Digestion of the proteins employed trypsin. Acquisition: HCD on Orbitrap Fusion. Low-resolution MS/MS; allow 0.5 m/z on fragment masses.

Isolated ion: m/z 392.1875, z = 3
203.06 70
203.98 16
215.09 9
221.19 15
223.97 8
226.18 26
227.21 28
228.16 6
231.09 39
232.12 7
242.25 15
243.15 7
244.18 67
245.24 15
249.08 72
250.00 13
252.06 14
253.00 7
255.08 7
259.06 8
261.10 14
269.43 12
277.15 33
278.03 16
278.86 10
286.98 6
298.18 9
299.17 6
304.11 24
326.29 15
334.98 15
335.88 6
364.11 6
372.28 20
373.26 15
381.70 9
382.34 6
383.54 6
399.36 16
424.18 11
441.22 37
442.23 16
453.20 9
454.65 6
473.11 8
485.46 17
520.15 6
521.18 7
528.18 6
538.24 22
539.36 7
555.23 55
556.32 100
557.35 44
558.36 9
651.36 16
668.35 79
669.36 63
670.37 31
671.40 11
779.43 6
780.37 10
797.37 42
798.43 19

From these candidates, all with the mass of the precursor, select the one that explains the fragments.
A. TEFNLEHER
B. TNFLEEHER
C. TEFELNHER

C, namely TEFELNHER. The b and y ion matches total 7 for A, 3 for B and 11 for C.

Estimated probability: 0.99
Interpreted peaks: [(203.06, "a_2"), (221.19, "y_3++"), (231.09, "b_2"), (304.11, "y_2"), (334.98, "y_5++"), (399.36, "y_6++"), (424.18, "y_3-NH3"), (441.22, "y_3"), (538.24, "y_4-NH3"), (539.36, "y_4-NH3 iso1"), (555.23, "y_4"), (668.35, "y_5"), (779.43, "y_6-H2O"), (780.37, "y_6-NH3"), (797.37, "y_6"), (798.43, "y_6 iso1")]